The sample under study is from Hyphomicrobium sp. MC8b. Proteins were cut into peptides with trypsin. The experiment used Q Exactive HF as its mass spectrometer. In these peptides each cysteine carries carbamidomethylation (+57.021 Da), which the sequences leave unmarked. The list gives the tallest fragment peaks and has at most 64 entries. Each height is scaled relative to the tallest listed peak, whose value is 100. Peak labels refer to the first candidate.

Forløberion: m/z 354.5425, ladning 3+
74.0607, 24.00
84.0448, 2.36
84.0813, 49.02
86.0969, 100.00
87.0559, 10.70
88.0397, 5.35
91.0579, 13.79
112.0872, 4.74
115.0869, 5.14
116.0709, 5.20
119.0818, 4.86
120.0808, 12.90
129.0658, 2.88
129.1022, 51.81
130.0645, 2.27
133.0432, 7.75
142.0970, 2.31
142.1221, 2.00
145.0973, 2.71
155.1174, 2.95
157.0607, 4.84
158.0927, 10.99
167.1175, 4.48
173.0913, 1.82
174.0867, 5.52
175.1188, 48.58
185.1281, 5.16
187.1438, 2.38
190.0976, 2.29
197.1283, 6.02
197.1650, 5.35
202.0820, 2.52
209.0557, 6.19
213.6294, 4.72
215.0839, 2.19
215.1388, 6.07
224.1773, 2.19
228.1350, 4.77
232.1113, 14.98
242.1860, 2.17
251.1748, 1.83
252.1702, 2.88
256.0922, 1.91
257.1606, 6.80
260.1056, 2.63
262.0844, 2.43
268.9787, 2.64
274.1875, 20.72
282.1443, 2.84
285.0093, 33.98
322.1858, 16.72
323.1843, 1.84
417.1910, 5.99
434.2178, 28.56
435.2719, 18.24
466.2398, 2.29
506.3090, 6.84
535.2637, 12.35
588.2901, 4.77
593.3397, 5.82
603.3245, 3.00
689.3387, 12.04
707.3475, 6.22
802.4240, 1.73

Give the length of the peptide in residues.
Peptide length = 9 residues.

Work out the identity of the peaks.
175.1188 y1; 274.1875 y2; 434.2178 y3; 535.2637 y4; 707.3475 y6; 242.1860 b2; 158.0927 y1-NH3; 257.1606 y2-NH3; 417.1910 y3-NH3; 588.2901 y5-H2O; 689.3387 y6-H2O; 802.4240 y7-H2O; 224.1773 b2-H2O; 74.0607 immonium T; 84.0813 immonium K-NH3; 86.0969 immonium L/I; 112.0872 immonium R-NH3; 133.0432 immonium C(cam)

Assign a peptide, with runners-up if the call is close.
{"IKLTATCVR": "98%"}

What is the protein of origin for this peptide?
Aspartate-semialdehyde dehydrogenase (asd, A0A1I7NST7, Hyphomicrobium facile), residues 228 to 236.